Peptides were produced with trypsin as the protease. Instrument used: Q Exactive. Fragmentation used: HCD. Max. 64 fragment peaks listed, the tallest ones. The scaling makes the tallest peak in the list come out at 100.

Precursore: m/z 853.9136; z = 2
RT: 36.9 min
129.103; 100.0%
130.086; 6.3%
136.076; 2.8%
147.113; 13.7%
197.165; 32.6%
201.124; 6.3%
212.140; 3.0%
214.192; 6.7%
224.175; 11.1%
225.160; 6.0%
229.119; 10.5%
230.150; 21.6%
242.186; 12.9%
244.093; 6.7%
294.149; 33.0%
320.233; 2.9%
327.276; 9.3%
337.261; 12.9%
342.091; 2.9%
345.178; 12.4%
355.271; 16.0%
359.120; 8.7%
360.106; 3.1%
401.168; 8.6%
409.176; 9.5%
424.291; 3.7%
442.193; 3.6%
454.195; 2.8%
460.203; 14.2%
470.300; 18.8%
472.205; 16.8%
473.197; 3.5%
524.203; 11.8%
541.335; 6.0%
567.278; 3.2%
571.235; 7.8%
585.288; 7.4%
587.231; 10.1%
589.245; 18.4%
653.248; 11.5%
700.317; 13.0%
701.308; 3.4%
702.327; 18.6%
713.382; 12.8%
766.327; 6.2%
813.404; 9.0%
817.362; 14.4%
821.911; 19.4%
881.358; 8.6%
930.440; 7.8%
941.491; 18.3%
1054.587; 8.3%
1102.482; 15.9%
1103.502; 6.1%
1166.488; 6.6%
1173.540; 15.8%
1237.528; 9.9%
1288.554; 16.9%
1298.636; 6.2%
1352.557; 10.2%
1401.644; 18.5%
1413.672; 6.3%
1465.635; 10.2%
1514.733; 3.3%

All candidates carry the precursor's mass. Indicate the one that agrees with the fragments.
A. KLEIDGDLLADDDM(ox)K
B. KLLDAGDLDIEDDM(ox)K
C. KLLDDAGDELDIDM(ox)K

B. b and y ions that find a matching peak: 8 for A, 20 for B and 12 for C.

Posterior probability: 0.99
Peak labels: 129.103: y1-H2O | 130.086: y1-NH3 | 147.113: y1 | 214.192: a2 | 224.175: b2-H2O | 225.160: b2-NH3 | 230.150: y2-CH4SO | 242.186: b2 | 244.093: internal DAG | 294.149: y2 | 327.276: a3 | 337.261: b3-H2O | 342.091: internal EDD-H2O | 345.178: y3-CH4SO | 355.271: b3 | 359.120: internal DAGD | 360.106: internal EDD | 401.168: internal GDLD | 409.176: y3 | 460.203: y4-CH4SO | 470.300: b4 | 524.203: y4 | 541.335: b5 | 589.245: y5-CH4SO | 653.248: y5 | 702.327: y6-CH4SO | 713.382: b7 | 766.327: y6 | 817.362: y7-CH4SO | 821.911: precursor-CH4SO++ | 881.358: y7 | 930.440: y8-CH4SO | 941.491: b9 | 1054.587: b10 | 1166.488: y10 | 1237.528: y11 | 1288.554: y12-CH4SO | 1298.636: b12 | 1352.557: y12 | 1401.644: y13-CH4SO | 1413.672: b13 | 1465.635: y13 | 1514.733: y14-CH4SO